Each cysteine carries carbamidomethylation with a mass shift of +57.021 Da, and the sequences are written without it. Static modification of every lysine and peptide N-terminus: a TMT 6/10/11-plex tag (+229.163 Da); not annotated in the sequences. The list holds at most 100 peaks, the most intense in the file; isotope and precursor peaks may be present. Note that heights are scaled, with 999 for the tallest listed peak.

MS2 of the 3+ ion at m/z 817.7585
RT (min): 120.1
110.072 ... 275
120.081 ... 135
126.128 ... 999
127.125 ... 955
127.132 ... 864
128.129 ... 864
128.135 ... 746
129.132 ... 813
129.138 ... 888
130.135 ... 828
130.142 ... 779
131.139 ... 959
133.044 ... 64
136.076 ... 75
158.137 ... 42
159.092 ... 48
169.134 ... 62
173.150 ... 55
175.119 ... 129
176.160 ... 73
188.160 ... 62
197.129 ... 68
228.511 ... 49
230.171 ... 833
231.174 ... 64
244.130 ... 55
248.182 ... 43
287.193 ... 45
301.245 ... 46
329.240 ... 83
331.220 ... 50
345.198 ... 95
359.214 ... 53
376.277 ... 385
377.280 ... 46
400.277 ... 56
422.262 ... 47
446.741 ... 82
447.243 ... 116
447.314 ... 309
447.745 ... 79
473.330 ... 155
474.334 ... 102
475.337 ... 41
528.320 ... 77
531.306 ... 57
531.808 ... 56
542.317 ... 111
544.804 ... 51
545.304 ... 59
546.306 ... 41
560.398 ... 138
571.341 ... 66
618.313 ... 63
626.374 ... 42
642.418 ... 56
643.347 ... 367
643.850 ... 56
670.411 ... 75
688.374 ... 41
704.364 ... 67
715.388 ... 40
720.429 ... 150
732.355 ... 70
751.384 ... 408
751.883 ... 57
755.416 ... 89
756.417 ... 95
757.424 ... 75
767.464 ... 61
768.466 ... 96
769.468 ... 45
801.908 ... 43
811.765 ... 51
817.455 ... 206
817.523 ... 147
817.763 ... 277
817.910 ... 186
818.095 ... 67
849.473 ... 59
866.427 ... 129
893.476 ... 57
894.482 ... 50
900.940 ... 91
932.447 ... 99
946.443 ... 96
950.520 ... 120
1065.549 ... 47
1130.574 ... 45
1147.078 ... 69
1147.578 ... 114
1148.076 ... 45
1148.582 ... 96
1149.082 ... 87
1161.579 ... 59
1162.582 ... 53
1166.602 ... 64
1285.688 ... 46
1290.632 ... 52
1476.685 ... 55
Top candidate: GYKFESDTDTECIAK
Conf.: confident, 99%
Modified residues: only the fixed ones
Calculated mass: 2450.2608 Da
Intensity explained: 73%
Bond coverage: 10 of 14
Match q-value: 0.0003
Protein's organism: Saccharomyces cerevisiae
Measured neutral mass: 2450.254 Da
Order taken from the database: Y2-E5, S6-D7
Fragment ions:
120.081: immonium F
126.128: reporter
127.125: reporter
127.132: reporter
128.129: reporter
128.135: reporter
129.132: reporter
129.138: reporter
130.135: reporter
130.142: reporter
131.139: reporter
133.044: immonium C(cam)
136.076: immonium Y
230.171: tag ion
231.174: tag ion iso1
287.193: b1
376.277: y1
377.280: y1 iso1
422.262: a2
447.314: y2
542.317: b5(2+)
560.398: y3
643.347: b7(2+)
643.850: b7(2+) iso1
720.429: y4
751.384: b9(2+)
751.883: b9(2+) iso1
801.908: b10(2+)
811.765: parent-18(3+)
817.763: parent(3+)
818.095: parent(3+) iso1
849.473: y5
866.427: b11(2+)
946.443: b12(2+)
950.520: y6
1065.549: y7
1166.602: y8
1285.688: b7

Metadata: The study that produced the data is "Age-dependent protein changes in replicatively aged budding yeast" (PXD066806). Species of origin: Saccharomyces cerevisiae. Recorded for this sample: strain: BY4743 (diploid); material: isolated nuclei. The digestion used trypsin. What were the spectra measured on? Q Exactive.